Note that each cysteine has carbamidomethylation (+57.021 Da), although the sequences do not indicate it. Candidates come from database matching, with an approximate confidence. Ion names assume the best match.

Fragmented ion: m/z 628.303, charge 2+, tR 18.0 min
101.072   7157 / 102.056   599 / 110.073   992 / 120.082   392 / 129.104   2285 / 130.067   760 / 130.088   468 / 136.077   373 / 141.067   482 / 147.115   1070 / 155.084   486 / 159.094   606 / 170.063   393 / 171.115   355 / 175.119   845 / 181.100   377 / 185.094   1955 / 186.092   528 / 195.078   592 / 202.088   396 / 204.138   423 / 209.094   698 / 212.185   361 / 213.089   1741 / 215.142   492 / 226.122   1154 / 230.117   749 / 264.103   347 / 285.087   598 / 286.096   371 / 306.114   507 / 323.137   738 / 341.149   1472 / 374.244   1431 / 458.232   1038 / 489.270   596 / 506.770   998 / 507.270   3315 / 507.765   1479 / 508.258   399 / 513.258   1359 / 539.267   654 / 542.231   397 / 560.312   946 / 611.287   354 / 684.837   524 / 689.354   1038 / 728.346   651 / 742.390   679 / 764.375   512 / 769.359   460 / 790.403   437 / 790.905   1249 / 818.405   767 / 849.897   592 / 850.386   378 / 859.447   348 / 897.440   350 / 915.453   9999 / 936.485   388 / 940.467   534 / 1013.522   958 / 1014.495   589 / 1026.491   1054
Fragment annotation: immonium Q = 101.07 | immonium E = 102.06 | y1-H2O = 129.10 | y1-NH3 = 130.09 | y1 = 147.12 | internal GL = 171.12 | a2 = 185.09 | b2-H2O = 195.08 | b2 = 213.09 | internal PQ = 226.12 | b3-H2O = 323.14 | b3 = 341.15 | y4 = 374.24 | y9++ = 458.23 | y5 = 489.27 | y10-H2O++ = 513.26 | y6 = 560.31 | y7 = 689.35 | y8 = 818.41 | y9-H2O = 897.44 | y9 = 915.45 | y10-NH3 = 1026.49
Peptide: DPQPEEADGGLK (secure)
Mods: none; Elemental formula: C52H82N14O22; Monoisotopic mass: 1254.5728 Da; Explained intensity: 59%; Bonds covered: 8 of 11; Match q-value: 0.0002; Termini: one end was not made by the enzyme

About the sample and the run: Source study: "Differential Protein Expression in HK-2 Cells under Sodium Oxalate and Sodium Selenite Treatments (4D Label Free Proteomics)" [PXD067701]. This sample is of Homo sapiens origin. Experimental condition: strain: HK-2; material: cells. Digestion enzyme: trypsin. Instrument = Q Exactive; fragmentation = HCD.